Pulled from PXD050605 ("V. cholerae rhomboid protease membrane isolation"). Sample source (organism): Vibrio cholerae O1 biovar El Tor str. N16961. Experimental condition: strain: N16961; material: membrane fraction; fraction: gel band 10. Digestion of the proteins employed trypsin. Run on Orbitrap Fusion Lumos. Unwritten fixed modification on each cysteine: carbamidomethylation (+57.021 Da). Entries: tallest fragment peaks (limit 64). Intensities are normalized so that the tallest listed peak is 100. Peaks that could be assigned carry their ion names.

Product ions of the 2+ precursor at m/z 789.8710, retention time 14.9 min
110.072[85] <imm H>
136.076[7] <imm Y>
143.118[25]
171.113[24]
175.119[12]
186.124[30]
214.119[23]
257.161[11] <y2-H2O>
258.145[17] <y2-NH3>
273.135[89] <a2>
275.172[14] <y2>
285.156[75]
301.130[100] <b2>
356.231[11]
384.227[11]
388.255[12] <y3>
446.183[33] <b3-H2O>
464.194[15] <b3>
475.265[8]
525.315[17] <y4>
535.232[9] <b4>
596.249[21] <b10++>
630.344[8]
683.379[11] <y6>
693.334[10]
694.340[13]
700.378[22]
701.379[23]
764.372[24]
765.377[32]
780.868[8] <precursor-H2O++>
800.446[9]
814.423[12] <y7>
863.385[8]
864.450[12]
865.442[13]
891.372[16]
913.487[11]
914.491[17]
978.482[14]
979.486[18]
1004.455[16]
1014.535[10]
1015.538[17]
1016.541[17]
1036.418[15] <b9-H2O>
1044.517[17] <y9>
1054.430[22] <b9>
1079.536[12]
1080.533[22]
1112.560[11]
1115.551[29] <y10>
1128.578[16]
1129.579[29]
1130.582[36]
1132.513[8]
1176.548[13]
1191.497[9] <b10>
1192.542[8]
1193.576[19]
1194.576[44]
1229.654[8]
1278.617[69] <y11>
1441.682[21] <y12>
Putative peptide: HYYATEMSAHIQK
Confidence: secure
Molecular formula: C70H103N19O21S
Theoretical neutral mass: 1577.7297 Da
Error: -1.4 ppm
Explained intensity: 46%
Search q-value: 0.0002
Protein's organism: Vibrio cholerae
Measured neutral mass: 1577.727 Da
Looks chimeric with: AVNVNTNVAAM[+15.9949]TAQR (2+, m/z 788.40): b2 171.113, y1 175.119, b3 285.156, b4 384.227, y4 475.265, y6 693.334, y7 764.372